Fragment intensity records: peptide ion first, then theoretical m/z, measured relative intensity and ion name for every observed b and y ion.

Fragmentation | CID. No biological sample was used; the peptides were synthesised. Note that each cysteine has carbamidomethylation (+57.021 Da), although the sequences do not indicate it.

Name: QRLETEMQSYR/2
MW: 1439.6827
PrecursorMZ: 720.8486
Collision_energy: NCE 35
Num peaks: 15
285.167 11 b2
425.214 11 y3
527.294 44 b4
553.273 22 y4
656.819 11 y10^2
684.313 100 y5
757.384 56 b6
813.356 22 y6
888.424 22 b7
914.404 100 y7
1016.483 22 b8
1043.446 33 y8
1103.515 22 b9
1156.530 78 y9
1266.578 33 b10

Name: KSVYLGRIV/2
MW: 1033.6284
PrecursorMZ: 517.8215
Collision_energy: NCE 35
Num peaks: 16
216.134 4 b2
231.170 1 y2
279.192 5 y5^2
315.203 4 b3
387.271 2 y3
402.740 12 b7^2
444.293 42 y4
459.282 20 b8^2
478.266 6 b4
557.377 35 y5
591.350 12 b5
720.440 62 y6
804.473 3 b7
819.509 44 y7
906.541 100 y8
917.557 3 b8

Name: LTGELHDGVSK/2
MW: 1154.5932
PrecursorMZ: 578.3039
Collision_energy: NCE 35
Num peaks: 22
215.139 10 b2
234.145 11 y2
333.213 1 y3
378.206 6 y7^2
383.690 6 b7^2
390.235 23 y4
401.203 14 b4
442.727 3 y8^2
471.238 100 y9^2
505.262 23 y5
514.287 7 b5
521.762 77 y10^2
642.321 51 y6
651.346 14 b6
755.405 37 y7
766.373 20 b7
823.394 1 b8
884.447 7 y8
922.463 25 b9
941.469 63 y9
1009.495 10 b10
1042.516 7 y10

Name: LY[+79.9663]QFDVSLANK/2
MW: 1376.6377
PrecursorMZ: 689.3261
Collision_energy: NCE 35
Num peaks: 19
261.156 10 y2
332.193 18 y3
357.121 44 b2
445.277 19 y4
485.180 47 b3
532.309 100 y5
631.377 38 y6
632.248 33 b4
632.784 7 y10^2
746.404 52 y7
747.275 40 b5
846.343 44 b6
893.473 75 y8
933.375 9 b7
1021.531 72 y9
1046.459 9 b8
1117.497 12 b9
1231.539 5 b10
1264.561 8 y10

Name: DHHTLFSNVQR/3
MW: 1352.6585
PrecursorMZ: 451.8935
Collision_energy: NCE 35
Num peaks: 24
175.119 7 y1
201.627 4 y3^2
246.104 2 b4^2
253.093 4 b2
258.648 2 y4^2
302.164 44 y5^2
303.178 41 y2
375.698 100 y6^2
390.152 5 b3
402.246 28 y3
419.696 31 b7^2
432.240 5 y7^2
476.717 26 b8^2
491.200 15 b4
516.289 35 y4
526.251 26 b9^2
551.294 4 y9^2
590.281 7 b10^2
603.321 67 y5
604.284 52 b5
750.389 56 y6
751.352 31 b6
838.384 2 b7
952.427 1 b8

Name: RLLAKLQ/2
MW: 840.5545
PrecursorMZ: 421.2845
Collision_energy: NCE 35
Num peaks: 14
147.076 47 y1
260.160 39 y2
270.192 2 b2
291.708 1 b5^2
343.234 3 y6^2
348.250 34 b6^2
383.277 11 b3
388.255 6 y3
454.314 23 b4
459.293 5 y4
572.377 5 y5
582.409 85 b5
685.461 6 y6
695.493 100 b6

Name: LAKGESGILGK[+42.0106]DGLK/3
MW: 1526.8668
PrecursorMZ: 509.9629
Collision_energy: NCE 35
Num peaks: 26
260.197 1 y2
301.679 1 y5^2
313.223 5 b3
317.218 3 y3
330.190 12 y6^2
378.716 22 b8^2
386.732 65 y7^2
432.245 6 y4
435.258 76 b9^2
443.274 4 y8^2
463.769 10 b10^2
471.785 2 y9^2
499.287 2 b5
548.822 5 b11^2
586.320 1 b6
602.351 9 y5
606.335 4 b12^2
634.846 5 b13^2
643.341 11 b7
659.372 100 y6
672.380 3 y13^2
691.388 15 b14^2
707.899 1 y14^2
756.425 56 b8
772.456 28 y7
869.509 6 b9

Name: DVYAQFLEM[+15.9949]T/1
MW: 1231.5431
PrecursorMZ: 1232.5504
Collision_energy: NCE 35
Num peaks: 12
378.166 1 b3
449.203 1 b4
509.228 2 y4
577.262 2 b5
656.296 14 y5
724.330 25 b6
784.355 10 y6
837.414 46 b7
855.392 13 y7
966.457 64 b8
1018.455 16 y8
1113.492 100 b9